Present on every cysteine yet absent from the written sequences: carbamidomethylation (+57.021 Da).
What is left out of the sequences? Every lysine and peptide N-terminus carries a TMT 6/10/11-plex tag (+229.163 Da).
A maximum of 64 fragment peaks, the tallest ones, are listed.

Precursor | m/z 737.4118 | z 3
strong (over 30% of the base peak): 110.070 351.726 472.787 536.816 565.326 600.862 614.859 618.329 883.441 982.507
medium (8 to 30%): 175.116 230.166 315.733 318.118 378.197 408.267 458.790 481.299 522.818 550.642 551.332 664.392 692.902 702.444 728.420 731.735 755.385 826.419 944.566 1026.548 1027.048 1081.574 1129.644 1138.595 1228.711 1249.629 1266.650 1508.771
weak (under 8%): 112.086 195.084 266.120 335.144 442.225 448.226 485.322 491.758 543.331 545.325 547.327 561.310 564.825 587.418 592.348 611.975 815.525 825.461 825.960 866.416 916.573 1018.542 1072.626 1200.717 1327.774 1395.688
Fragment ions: 110.070: immonium H; 112.086: immonium R-NH3; 175.116: y1; 195.084: internal HG; 230.166: whole tag; 266.120: internal GAH; 318.118: y2-NH3; 335.144: y2; 351.726: b2^2+; 378.197: y6^2+; 408.267: b3^2+; 442.225: y8^2+; 448.226: y3; 472.787: b4^2+; 491.758: y9^2+; 536.816: b5^2+; 561.310: y4; 565.326: b6^2+; 587.418: b1; 614.859: b7^2+; 618.329: y5; 664.392: b8^2+; 692.902: b9^2+; 702.444: b2; 728.420: b10^2+; 731.735: p-NH3^3+; 755.385: y6; 815.525: b3; 825.461: b12^2+; 825.960: b12^2+ M+1; 826.419: y7; 866.416: y8-NH3; 883.441: y8; 916.573: a4; 944.566: b4; 982.507: y9; 1072.626: b5; 1081.574: y10; 1129.644: b6; 1138.595: y11; 1200.717: a7; 1228.711: b7; 1249.629: y12-NH3; 1266.650: y12; 1327.774: b8; 1395.688: y13; 1508.771: y14
Match: KDLEQGVVGAHGLLCR
Estimated probability: 0.99
Elemental formula: C90[13C]8H166N26[15N]2O27S | Monoisotopic mass: 2209.2407 Da | Precursor error: -12.3 ppm | Bonds covered: 15 of 15 | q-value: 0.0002 | Organism: Mus musculus

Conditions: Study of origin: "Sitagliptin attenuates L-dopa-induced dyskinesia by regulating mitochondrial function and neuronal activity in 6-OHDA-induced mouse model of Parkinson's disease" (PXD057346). Organism of origin: Mus musculus. Experimental condition: run type: fraction series; material: striatum; mixed conditions: vehicle + L-dopa and sitagliptin + L-dopa; fraction: fraction 09. The digesting enzyme was trypsin. The fragmentation method was HCD, and the measurements were made on Orbitrap Exploris 240.